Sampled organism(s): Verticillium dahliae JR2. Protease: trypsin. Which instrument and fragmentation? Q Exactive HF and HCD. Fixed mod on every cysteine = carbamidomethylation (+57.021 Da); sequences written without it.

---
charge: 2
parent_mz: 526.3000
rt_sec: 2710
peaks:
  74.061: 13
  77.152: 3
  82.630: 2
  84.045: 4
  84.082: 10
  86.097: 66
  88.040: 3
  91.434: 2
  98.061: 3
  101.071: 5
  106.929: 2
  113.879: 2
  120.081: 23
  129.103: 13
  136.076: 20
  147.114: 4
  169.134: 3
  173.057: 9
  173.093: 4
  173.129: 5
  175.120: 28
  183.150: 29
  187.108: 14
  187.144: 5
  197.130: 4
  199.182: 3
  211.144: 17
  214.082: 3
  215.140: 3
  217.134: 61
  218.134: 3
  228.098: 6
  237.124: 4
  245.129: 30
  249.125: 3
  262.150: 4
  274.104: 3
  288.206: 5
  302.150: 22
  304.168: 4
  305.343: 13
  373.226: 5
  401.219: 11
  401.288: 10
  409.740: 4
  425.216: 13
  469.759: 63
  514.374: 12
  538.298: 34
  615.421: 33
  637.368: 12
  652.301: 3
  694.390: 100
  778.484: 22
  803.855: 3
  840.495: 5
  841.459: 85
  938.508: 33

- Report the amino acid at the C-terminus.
  Arginine, written R.

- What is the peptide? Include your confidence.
  IPFGVLYSR (firm)

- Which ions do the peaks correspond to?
  86.097 = Imm-L/I | 120.081 = Imm-F | 136.076 = Imm-Y | 175.120 = y1+ | 183.150 = a2+ | 211.144 = b2+ | 217.134 = internal-PF-CO | 245.129 = internal-PF | 262.150 = y2+ | 302.150 = internal-PFG | 304.168 = internal-FGV | 401.219 = internal-PFGV | 425.216 = y3+ | 469.759 = y8++ | 538.298 = y4+ | 637.368 = y5+ | 694.390 = y6+ | 841.459 = y7+ | 938.508 = y8+

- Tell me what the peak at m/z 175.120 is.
  Ion: y1+. m/z: 175.120. Corresponds to the last residue (R), charge 1+.

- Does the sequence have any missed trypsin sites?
  Count: 0.